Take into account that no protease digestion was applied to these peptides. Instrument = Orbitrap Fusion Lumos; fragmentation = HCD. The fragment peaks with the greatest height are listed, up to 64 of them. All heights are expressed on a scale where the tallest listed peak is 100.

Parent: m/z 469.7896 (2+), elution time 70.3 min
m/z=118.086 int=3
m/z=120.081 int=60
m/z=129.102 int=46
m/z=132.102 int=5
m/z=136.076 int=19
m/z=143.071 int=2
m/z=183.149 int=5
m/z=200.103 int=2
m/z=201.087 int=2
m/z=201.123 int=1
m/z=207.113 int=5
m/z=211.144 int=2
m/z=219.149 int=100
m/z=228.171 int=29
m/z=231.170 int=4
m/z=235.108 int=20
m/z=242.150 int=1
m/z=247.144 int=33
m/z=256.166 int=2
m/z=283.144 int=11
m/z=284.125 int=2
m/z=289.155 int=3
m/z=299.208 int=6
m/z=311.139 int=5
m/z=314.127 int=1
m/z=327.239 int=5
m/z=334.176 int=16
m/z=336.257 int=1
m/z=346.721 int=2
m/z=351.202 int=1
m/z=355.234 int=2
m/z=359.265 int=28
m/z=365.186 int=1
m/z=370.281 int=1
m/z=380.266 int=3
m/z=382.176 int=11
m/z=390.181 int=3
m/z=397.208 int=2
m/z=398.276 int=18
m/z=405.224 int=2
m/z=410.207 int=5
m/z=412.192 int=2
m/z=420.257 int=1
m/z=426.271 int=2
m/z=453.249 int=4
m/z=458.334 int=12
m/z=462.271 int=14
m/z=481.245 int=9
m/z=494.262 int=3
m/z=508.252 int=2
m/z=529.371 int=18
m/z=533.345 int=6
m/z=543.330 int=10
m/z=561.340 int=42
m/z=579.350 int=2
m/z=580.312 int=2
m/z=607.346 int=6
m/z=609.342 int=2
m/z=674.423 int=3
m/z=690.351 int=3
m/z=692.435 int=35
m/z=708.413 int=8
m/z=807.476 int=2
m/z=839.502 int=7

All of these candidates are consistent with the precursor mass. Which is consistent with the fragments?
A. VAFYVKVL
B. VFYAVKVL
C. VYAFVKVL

B

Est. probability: 99%
Annotated peaks: y1 (132.102); y2 (231.170); y3 (359.265); y4 (458.334); y5 (529.371); y6 (692.435); y6 2+ (346.721); y7 (839.502); y7 2+ (420.257); b2 (247.144); b3 (410.207); b4 (481.245); b5 (580.312); b6 (708.413); b7 (807.476); a2 (219.149); a4 (453.249); internal-YA-CO (207.113); internal-VK (228.171); internal-YA (235.108); internal-FY-CO (283.144); internal-AVK (299.208); internal-FY (311.139); internal-VKV (327.239); internal-YAV (334.176); internal-FYA (382.176); internal-AVKV (398.276); internal-YAVK (462.271); imm. F (120.081); imm. Y (136.076)